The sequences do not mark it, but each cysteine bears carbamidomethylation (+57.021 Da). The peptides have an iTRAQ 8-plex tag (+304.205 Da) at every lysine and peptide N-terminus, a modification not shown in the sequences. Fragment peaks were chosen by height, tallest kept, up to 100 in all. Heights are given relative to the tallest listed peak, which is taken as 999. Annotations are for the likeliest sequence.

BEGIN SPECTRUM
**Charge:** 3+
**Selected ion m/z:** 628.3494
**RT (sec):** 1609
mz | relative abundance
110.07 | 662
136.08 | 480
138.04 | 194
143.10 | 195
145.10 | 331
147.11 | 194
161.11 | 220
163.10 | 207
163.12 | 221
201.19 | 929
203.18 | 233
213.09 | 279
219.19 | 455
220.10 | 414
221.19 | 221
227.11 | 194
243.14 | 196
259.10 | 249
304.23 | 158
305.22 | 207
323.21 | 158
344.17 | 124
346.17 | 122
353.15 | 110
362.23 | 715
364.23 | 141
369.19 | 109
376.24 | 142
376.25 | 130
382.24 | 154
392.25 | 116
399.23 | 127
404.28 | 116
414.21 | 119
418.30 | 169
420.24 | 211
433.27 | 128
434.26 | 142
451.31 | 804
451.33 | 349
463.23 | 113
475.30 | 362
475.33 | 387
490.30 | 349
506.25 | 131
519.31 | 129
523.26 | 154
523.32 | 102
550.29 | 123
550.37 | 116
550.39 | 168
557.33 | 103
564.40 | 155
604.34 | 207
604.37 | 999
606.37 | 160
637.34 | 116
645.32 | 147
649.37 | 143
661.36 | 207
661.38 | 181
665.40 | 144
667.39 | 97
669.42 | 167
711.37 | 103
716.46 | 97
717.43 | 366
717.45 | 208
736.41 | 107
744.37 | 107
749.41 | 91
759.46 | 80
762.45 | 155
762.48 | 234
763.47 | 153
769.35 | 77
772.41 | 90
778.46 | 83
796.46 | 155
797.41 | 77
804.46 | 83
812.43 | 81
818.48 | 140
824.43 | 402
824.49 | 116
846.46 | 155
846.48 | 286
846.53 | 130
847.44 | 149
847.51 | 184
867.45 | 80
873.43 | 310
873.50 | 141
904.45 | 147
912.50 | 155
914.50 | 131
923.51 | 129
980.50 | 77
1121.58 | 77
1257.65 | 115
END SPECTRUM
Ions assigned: y1 +K (451.31) | y2 +V (550.39) | y4 +PD (762.48) | y6^2 +FQ (519.31) | b1 +G (362.23) | b2 +I (475.33) | b3 +E (604.37) | b4 +I (717.45) | b5 +E (846.48) | y5-NH3 (873.50) | tag ion (305.22)
Peptide: GIEIEFQPDVK
Chance of being right: 99%
Not ruled out: none found
Modified residues: only the fixed ones; Formula: C72[13C]14H139N19[15N]2O25; Calculated monoisotopic mass: 1882.0661 Da; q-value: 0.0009

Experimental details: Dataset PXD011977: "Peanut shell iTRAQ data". Biological source: Arachis hypogaea. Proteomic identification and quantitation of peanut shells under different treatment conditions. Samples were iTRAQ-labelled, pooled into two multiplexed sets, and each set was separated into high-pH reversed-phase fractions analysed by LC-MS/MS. Experimental condition: run type: fraction series; material: shell; extract: high-pH reversed-phase peptide fraction; itraq channels: mixed treatment conditions. The sample was digested using trypsin. Analysis was carried out on TripleTOF 5600.